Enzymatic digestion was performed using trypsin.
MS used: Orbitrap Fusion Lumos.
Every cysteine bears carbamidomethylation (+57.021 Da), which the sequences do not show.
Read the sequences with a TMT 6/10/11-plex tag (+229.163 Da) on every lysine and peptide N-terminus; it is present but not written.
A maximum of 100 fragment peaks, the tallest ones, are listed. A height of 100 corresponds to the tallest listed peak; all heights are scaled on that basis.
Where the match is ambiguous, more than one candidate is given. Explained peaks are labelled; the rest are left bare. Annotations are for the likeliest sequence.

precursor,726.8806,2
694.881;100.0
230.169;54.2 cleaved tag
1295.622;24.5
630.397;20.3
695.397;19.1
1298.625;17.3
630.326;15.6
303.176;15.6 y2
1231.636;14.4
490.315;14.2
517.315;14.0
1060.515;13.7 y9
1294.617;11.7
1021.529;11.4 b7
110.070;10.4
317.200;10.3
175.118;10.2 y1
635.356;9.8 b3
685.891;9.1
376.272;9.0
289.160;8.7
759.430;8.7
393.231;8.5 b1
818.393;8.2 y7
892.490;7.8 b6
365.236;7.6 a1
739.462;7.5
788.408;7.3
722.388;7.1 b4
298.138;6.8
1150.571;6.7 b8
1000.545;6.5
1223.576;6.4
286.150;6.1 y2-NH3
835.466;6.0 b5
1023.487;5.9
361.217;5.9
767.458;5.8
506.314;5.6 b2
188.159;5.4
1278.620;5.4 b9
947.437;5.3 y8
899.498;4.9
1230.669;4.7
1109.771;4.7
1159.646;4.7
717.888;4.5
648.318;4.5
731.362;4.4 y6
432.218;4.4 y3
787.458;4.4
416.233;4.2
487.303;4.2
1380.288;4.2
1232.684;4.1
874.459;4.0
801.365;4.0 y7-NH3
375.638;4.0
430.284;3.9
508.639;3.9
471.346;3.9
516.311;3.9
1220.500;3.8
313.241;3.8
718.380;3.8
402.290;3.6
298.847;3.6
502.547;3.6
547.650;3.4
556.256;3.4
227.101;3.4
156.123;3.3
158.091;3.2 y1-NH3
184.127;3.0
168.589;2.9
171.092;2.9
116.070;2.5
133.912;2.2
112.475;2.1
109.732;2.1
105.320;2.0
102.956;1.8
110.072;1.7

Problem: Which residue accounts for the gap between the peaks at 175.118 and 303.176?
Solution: Here the gap is 128.058, a match for glutamine (Q) with its residue mass of 128.059.

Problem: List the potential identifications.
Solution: YLESLGEEQR [99%]

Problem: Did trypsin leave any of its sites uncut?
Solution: The peptide contains none.

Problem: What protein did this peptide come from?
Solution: Nucleobindin-1 (NUCB1, A0ABI8A8I7), residues 212 to 221.

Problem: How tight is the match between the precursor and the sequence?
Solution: The error is +0.5 ppm, given a calculated m/z of 726.8802.